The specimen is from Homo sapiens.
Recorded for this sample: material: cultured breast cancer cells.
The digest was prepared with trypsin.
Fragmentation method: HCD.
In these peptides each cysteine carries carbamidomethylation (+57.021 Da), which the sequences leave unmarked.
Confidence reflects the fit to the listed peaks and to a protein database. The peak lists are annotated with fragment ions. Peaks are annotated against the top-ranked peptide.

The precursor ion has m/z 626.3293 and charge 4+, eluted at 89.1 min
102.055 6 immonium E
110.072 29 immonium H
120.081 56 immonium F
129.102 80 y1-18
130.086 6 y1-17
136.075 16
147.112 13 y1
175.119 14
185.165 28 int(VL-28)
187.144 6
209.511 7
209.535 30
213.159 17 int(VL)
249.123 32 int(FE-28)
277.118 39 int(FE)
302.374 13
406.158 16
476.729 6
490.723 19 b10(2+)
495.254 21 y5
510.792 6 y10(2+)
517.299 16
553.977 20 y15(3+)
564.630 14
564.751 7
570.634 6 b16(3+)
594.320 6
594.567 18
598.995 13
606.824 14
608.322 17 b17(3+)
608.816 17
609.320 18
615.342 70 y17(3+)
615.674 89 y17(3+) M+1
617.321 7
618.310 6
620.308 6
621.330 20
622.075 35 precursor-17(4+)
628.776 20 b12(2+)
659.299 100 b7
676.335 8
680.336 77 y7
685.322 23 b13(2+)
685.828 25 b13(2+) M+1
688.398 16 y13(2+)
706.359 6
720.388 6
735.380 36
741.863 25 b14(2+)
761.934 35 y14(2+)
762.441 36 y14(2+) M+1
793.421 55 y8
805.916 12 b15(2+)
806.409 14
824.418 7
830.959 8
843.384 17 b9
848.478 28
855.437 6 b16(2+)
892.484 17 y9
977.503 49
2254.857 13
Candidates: {"AGSEKADPSHFELLKVLGQGSFGK": 0.99}
Chemical formula: C112H176N30O35
Calculated monoisotopic mass: 2501.2914 Da
Explained intensity: 70%
Bonds covered: 12 of 23
Protein's organism: Homo sapiens
Measured neutral mass: 2501.288 Da
Residues the ladder does not order: A1-D7, P8-S9, G18-Q19, G20-G23